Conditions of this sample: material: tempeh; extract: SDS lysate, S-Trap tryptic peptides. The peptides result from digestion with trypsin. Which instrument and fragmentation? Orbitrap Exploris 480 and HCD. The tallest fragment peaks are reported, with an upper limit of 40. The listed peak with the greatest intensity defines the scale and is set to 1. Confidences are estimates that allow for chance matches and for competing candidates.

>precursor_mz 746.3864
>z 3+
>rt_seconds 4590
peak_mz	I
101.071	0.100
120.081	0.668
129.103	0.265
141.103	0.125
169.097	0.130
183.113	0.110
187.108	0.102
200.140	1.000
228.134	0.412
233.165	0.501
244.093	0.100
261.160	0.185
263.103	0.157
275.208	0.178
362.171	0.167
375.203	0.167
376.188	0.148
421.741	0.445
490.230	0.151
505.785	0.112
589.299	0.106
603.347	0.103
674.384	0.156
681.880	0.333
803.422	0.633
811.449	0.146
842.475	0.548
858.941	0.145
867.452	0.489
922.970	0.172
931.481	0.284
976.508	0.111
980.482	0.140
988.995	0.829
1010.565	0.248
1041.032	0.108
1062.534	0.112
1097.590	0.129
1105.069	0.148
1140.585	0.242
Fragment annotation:
681.880	y12 2+
803.422	y14 2+
867.452	y15 2+
931.481	y16 2+
988.995	y17 2+
1062.534	y18 2+
261.160	b2
376.188	b3
858.941	y15-NH3 2+
922.970	y16-NH3 2+
980.482	y17-NH3 2+
233.165	a2
200.140	int. QV-CO
228.134	int. QV
244.093	int. DQ
263.103	int. FD
101.071	imm(Q)
120.081	imm(F)
Ranking:
1. LFDQQNEGSIFAISREQVR [0.90]
Molecular formula: C97H153N29O32
Calculated monoisotopic mass: 2236.1236 Da
Precursor error: +6.1 ppm
Intensity explained: 62%
Bonds covered: 6 of 18